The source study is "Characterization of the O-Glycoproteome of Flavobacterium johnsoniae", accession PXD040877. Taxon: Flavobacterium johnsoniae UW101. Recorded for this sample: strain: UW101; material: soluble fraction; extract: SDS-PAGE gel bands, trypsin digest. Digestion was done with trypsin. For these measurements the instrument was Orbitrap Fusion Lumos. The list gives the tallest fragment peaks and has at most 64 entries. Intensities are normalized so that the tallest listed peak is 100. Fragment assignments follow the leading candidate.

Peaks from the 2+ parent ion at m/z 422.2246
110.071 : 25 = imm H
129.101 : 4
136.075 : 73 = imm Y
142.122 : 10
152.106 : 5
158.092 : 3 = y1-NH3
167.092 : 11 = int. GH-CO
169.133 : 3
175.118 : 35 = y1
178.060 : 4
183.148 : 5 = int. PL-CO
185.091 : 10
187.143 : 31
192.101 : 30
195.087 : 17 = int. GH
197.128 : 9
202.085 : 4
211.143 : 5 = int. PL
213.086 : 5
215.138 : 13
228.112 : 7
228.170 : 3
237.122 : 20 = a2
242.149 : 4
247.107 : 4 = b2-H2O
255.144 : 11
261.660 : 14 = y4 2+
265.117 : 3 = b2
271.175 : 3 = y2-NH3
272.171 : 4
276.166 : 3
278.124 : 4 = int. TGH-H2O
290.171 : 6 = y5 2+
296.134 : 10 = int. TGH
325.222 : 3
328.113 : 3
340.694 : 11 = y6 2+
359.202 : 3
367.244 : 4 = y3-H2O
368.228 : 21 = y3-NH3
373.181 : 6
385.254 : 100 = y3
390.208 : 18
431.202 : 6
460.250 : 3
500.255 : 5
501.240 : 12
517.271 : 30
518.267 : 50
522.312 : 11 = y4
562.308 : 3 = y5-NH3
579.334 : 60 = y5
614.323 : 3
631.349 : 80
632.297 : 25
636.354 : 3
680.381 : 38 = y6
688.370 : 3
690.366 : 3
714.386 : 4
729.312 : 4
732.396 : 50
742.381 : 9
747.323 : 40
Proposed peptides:
#1 YTGHPLR (prob. 99%)
Modified residues: none; Monoisotopic mass: 842.4399 Da; Precursor error: -6.2 ppm; Backbone bonds with an ion: 5 of 6; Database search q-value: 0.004; Taxon: Flavobacterium johnsoniae